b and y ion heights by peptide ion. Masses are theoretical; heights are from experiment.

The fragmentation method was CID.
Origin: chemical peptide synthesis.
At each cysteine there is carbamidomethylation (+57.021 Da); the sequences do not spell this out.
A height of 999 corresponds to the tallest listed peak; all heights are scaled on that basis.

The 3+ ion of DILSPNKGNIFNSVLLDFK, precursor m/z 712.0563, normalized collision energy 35
229.118: 70 b2; 294.181: 90 y2; 342.202: 90 b3; 409.208: 150 y3
411.242: 20 y7^2; 429.234: 110 b4; 468.263: 30 y8^2; 470.248: 20 b9^2
522.292: 150 y4; 526.790: 240 b10^2; 541.798: 110 y9^2; 598.340: 40 y10^2
600.325: 180 b11^2; 635.376: 330 y5; 640.330: 10 b6; 655.361: 20 y11^2
657.346: 130 b12^2; 683.872: 30 y12^2; 700.862: 300 b13^2; 734.445: 130 y6
750.396: 140 b14^2; 768.425: 10 b7; 804.941: 20 y14^2; 806.938: 220 b15^2
821.477: 160 y7; 825.446: 10 b8; 853.467: 569 y15^2; 863.480: 300 b16^2
896.983: 789 y16^2; 920.994: 150 b17^2; 935.520: 280 y8; 939.489: 100 b9
953.525: 999 y17^2; 994.528: 80 b18^2; 1052.573: 170 b10; 1082.588: 150 y9
1199.642: 30 b11

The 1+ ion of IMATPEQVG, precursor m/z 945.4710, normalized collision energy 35
303.166: 20 y3; 417.217: 20 b4; 432.209: 10 y4; 529.262: 999 y5
630.309: 230 y6; 643.312: 60 b6; 701.346: 140 y7; 771.371: 230 b7
832.387: 20 y8; 870.439: 929 b8

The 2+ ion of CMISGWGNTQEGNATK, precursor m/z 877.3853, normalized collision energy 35
248.160: 10 y2; 292.078: 120 b2; 319.198: 40 y3; 405.162: 280 b3
433.241: 40 y4; 490.262: 190 y5; 492.194: 80 b4; 549.216: 60 b5
603.281: 20 y11^2; 619.305: 200 y6; 631.792: 30 y12^2; 675.308: 50 y13^2
731.850: 190 y14^2; 735.295: 340 b6; 747.363: 150 y7; 792.317: 60 b7
797.370: 20 y15^2; 848.411: 190 y8; 906.360: 60 b8; 962.454: 180 y9
1007.407: 80 b9; 1019.475: 999 y10; 1135.466: 80 b10; 1205.555: 260 y11
1262.576: 380 y12; 1264.509: 160 b11; 1321.530: 20 b12; 1349.608: 699 y13
1435.573: 60 b13; 1462.692: 140 y14; 1506.610: 60 b14; 1607.658: 40 b15

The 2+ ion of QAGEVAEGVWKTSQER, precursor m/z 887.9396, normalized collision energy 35
519.252: 250 y4; 620.300: 583 y5; 645.826: 166 y11^2; 695.360: 333 y12^2
748.395: 416 y6; 788.392: 416 y14^2; 823.910: 250 y15^2; 841.405: 83 b9
934.474: 916 y7; 1027.484: 166 b10; 1033.542: 166 y8; 1090.564: 999 y9
1219.607: 333 y10; 1256.627: 83 b12; 1290.644: 583 y11; 1389.712: 166 y12

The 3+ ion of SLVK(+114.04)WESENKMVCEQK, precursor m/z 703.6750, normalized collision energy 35
201.123: 20 b2; 271.668: 20 b4^2; 275.171: 20 y2; 300.192: 50 b3
429.229: 20 b6^2; 461.728: 30 y7^2; 518.749: 100 y8^2; 542.330: 120 b4
564.245: 100 y4; 583.271: 40 y9^2; 594.288: 10 b9^2; 626.787: 270 y10^2
658.336: 30 b10^2; 663.313: 120 y5; 691.308: 130 y11^2; 723.856: 20 b11^2
728.409: 40 b5; 773.390: 40 b12^2; 784.348: 410 y12^2; 794.354: 130 y6
853.405: 20 b13^2; 857.452: 50 b6; 905.417: 500 y13^2; 917.927: 70 b14^2
922.448: 10 y7; 944.484: 20 b7; 954.951: 999 y14^2; 981.956: 30 b15^2
1036.491: 20 y8; 1073.526: 20 b8

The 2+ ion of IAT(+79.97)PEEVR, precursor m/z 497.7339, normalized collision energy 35
175.119: 50 y1; 185.128: 140 b2; 274.187: 210 y2; 315.166: 50 y5^2
366.142: 539 b3; 403.230: 579 y3; 405.673: 50 y6^2; 441.192: 90 y7^2
463.195: 20 b4; 532.273: 30 y4; 592.238: 20 b5; 629.325: 999 y5
721.280: 60 b6; 810.339: 250 y6; 820.349: 10 b7; 881.376: 100 y7

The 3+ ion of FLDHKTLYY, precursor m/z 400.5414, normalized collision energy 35
182.081: 470 y1; 257.126: 30 b4^2; 261.160: 70 b2; 321.174: 10 b5^2
344.189: 30 y5^2; 345.145: 140 y2; 371.698: 50 b6^2; 376.187: 20 b3
412.719: 40 y6^2; 428.240: 80 b7^2; 458.229: 20 y3; 470.232: 290 y7^2
509.771: 999 b8^2; 513.246: 30 b4; 526.774: 280 y8^2; 641.341: 10 b5
687.371: 20 y5; 742.388: 10 b6

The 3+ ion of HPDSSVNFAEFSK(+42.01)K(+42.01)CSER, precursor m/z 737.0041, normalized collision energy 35
235.119: 20 b2; 262.609: 20 b5^2; 304.162: 110 y2; 361.169: 70 y5^2
369.164: 30 b7^2; 391.194: 380 y3; 437.178: 10 b4; 442.698: 120 b8^2
446.221: 60 y6^2; 478.217: 130 b9^2; 489.737: 140 y7^2; 524.210: 10 b5
542.738: 220 b10^2; 551.224: 789 y4; 563.271: 240 y8^2; 616.273: 230 b11^2
623.278: 150 b6; 627.793: 120 y9^2; 659.789: 120 b12^2; 663.311: 90 y10^2
721.330: 599 y5; 744.841: 20 b13^2; 793.867: 40 y12^2; 829.894: 999 b14^2
843.401: 30 y13^2; 884.390: 80 b8; 891.435: 270 y6; 909.909: 609 b15^2
930.433: 50 y15^2; 953.425: 320 b16^2; 955.427: 150 b9; 978.467: 370 y7
987.947: 50 y16^2; 1017.947: 350 b17^2; 1036.473: 50 y17^2; 1084.469: 270 b10
1125.536: 140 y8; 1231.538: 120 b11; 1254.578: 90 y9; 1318.570: 40 b12
1488.675: 20 b13

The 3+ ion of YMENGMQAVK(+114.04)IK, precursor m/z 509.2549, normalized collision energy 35
147.113: 20 y1; 260.197: 200 y2; 295.111: 200 b2; 301.205: 90 y4^2
336.724: 120 y5^2; 400.753: 220 y6^2; 424.154: 80 b3; 466.273: 70 y7^2
494.784: 240 y8^2; 502.335: 999 y3; 538.197: 60 b4; 551.805: 90 y9^2
595.218: 350 b5; 601.403: 689 y4; 616.327: 949 y10^2; 633.784: 130 b10^2
672.440: 859 y5; 681.847: 400 y11^2; 690.326: 80 b11^2; 726.259: 240 b6
800.499: 200 y6; 854.317: 170 b7; 925.354: 190 b8; 1024.423: 50 b9

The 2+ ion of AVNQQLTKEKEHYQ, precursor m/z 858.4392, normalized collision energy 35
285.156: 20 b3; 310.140: 60 y2; 413.214: 40 b4; 447.199: 130 y3
506.775: 20 b9^2; 541.273: 60 b5; 570.822: 20 b10^2; 576.241: 50 y4
635.344: 10 b11^2; 652.336: 30 y10^2; 654.357: 50 b6; 704.336: 519 y5
716.365: 40 y11^2; 755.405: 60 b7; 773.386: 250 y12^2; 785.405: 999 b13^2
822.921: 40 y13^2; 833.379: 140 y6; 883.500: 30 b8; 961.474: 130 y7
1012.542: 150 b9; 1062.521: 220 y8; 1140.637: 150 b10; 1175.605: 170 y9
1269.680: 130 b11; 1303.664: 50 y10; 1406.739: 100 b12

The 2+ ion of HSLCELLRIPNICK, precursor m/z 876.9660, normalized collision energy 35
307.143: 120 y2; 338.182: 30 b3; 420.228: 80 y3; 427.215: 10 b7^2
498.213: 50 b4; 505.266: 40 b8^2; 507.300: 20 y8^2; 534.270: 50 y4
561.808: 30 b9^2; 563.842: 20 y9^2; 610.334: 40 b10^2; 627.255: 110 b5
628.363: 80 y10^2; 631.323: 809 y5; 667.356: 200 b11^2; 708.379: 40 y11^2
723.898: 200 b12^2; 740.340: 130 b6; 744.407: 270 y6; 764.921: 150 y12^2
803.913: 559 b13^2; 808.437: 340 y13^2; 853.424: 260 b7; 900.508: 260 y7
1009.525: 480 b8; 1013.592: 170 y8; 1122.609: 999 b9; 1126.677: 140 y9
1219.662: 50 b10; 1255.719: 60 y10; 1333.704: 80 b11; 1415.750: 140 y11
1446.789: 250 b12; 1528.834: 140 y12; 1606.819: 30 b13; 1615.866: 50 y13